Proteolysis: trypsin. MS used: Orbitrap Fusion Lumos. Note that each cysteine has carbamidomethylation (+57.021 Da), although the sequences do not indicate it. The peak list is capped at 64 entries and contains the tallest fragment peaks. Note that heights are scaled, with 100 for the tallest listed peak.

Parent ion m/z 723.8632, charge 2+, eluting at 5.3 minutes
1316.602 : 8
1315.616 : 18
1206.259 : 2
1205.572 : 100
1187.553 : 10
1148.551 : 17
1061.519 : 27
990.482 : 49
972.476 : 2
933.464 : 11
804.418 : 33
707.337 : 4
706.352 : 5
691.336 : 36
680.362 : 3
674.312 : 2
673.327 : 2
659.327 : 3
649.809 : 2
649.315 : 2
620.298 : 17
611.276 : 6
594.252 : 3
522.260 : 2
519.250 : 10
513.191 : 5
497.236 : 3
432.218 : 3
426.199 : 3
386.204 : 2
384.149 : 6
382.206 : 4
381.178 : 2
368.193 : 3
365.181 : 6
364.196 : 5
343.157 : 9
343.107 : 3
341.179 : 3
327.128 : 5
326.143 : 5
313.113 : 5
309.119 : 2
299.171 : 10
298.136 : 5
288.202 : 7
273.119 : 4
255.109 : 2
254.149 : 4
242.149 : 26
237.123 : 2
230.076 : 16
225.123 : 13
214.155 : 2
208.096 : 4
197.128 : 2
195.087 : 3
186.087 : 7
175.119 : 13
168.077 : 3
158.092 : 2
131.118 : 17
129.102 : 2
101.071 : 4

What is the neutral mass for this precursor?
Using (m/z − 1.00728) × 2, the mass is 1445.712 Da.

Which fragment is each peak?
y1 +R 175.119, y3 +QE 432.218, y4 +S 519.250, y5 +T 620.298, y6 +A 691.336, y7 +I 804.418, y8 +E 933.464, y9 +G 990.482, y10 +A 1061.519, y11 +S 1148.551, y12 +G 1205.572, b2 +IQ 242.149, b3 +G 299.171, b4 +S 386.204, y1-NH3 158.092, y6-H2O 673.327, y6-NH3 674.312, y9-H2O 972.476, y10-H2O^2 522.260, y12-H2O 1187.553, y13-H2O 1315.616, y13-NH3 1316.602, b2-NH3 225.123, b4-H2O 368.193, b6-NH3 497.236, a2 214.155, QG internal 186.087, QGS-H2O internal 255.109, QGS internal 273.119, imm. Q 101.071

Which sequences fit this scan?
IQGSAGEIATSQER
Match probability: 0.99